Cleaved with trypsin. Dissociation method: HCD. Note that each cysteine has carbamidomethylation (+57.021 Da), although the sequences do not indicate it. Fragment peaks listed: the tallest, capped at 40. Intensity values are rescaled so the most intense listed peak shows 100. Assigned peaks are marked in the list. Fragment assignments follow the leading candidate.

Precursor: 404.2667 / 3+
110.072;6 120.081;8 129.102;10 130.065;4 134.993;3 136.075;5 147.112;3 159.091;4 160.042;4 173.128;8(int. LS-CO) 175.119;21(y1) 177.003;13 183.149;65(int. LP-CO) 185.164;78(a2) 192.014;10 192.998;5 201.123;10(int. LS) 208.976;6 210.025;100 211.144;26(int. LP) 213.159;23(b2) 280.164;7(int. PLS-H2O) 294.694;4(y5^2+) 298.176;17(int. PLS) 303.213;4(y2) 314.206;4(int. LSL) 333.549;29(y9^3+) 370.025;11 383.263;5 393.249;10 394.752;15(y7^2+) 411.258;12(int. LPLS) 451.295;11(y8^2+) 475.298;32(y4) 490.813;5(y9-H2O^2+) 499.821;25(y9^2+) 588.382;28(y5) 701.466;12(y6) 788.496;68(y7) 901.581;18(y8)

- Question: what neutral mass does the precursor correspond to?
  Neutral mass: 1209.778 Da; formula: (m/z − 1.00728) × 3.

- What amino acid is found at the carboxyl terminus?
  The residue is arginine (R).

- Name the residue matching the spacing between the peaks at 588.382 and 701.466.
  The gap comes to 113.084. The residue that fits is leucine or isoleucine (L/I), residue mass 113.084.

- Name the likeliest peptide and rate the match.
  VLPLSLIATKR [near certain, 99%]